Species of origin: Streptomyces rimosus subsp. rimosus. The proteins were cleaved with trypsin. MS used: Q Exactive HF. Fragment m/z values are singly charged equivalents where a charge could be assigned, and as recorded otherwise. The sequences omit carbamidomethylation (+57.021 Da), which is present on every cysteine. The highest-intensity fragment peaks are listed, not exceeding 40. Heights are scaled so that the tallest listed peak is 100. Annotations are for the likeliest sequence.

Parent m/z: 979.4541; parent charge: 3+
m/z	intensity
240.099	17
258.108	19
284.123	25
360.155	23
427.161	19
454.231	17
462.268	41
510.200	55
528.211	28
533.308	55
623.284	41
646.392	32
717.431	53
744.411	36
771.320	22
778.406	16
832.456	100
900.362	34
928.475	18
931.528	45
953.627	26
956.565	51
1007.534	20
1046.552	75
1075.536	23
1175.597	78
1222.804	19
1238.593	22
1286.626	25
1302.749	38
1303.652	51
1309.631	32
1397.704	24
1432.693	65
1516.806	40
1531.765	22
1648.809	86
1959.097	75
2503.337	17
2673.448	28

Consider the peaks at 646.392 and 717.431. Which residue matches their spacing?
Delta = 71.039; match: alanine (A) (residue mass 71.037).

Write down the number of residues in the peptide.
27 residues.

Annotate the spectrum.
mz,ion
462.268,y4
533.308,y5
646.392,y6
717.431,y7
832.456,y8
931.528,y9
1046.552,y10
1175.597,y11
1303.652,y12
1432.693,y13
1531.765,y14
771.320,b8
900.362,b9
1286.626,y12-NH3
284.123,b3-H2O
240.099,internal EQ-H2O
258.108,internal EQ

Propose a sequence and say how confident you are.
  AETDPADAEFWTAVEQEDVDALASSLR	firm, 99%

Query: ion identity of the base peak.
m/z 832.456 is assigned as y8, that is, the last 8 residues (DALASSLR), charge 1+.

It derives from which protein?
Erythronolide synthase, modules 1 and 2 (eryA4, A0ABY3YT70), residues 4207 to 4233.